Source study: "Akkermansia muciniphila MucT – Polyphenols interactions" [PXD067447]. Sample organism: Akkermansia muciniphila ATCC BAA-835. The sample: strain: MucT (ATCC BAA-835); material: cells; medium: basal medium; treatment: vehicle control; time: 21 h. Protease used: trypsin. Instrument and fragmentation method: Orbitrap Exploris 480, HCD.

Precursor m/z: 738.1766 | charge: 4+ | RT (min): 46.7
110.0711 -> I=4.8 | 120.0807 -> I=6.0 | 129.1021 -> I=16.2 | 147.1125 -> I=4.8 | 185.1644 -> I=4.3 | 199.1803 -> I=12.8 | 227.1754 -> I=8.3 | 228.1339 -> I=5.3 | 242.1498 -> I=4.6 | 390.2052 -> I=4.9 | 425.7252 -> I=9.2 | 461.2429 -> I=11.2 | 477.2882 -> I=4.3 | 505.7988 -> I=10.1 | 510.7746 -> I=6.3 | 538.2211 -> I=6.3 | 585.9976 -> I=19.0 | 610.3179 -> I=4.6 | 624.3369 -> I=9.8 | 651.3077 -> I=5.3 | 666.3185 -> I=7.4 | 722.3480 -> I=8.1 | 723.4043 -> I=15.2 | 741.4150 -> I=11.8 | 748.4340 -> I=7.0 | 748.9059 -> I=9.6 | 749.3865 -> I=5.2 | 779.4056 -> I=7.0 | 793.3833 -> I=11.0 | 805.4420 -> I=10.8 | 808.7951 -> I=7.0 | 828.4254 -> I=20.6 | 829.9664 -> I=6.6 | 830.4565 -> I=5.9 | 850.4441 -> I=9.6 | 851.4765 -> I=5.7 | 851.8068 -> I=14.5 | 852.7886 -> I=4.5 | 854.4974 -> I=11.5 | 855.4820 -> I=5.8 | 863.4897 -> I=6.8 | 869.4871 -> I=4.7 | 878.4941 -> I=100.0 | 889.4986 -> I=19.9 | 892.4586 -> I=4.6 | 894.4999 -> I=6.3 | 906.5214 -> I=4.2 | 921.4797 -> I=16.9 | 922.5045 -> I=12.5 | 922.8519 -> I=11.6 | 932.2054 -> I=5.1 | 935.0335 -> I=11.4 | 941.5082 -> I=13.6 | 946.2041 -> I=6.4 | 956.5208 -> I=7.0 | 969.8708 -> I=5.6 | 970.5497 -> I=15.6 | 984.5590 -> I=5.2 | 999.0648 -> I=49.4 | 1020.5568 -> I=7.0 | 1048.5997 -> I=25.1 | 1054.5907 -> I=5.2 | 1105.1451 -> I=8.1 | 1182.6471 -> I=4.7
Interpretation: LIEQASVIVGALPYLQAYRDKTFLIK (0.90)
Precursor mass error: +1.1 ppm | Bonds covered: 11 of 25 | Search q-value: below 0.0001 | From protein: Acetylglutamate kinase (argB, B2URE3) | Position in protein: 8-33 | Species: Akkermansia muciniphila
Annotated peaks:
878.4941,y14^2
999.0648,y17^2
1048.5997,y18^2
585.9976,y14^3
129.1021,y1-H2O
970.5497,y16^2
723.4043,b7-H2O
199.1803,a2
741.4150,b7
854.4974,b8
935.0335,y15^2
624.3369,b6-H2O
227.1754,b2
1105.1451,y19^2
748.4340,y12^2
829.9664,y13^2
946.2041,y25^3
120.0807,Imm-F
228.1339,internal-VGA
147.1125,y1
869.4871,y14-H2O^2
242.1498,internal-LQ
Probably co-isolated: KHAEEALAAVLESIKEGVQESGKVQIIGFGTFATK, charge 5, m/z 738.01; its peaks: b6 666.3185, b7 779.4056, y8 828.4254, b8 850.4441, b9 921.4797, y9 941.5082, y10 1054.5907, y11 1182.6471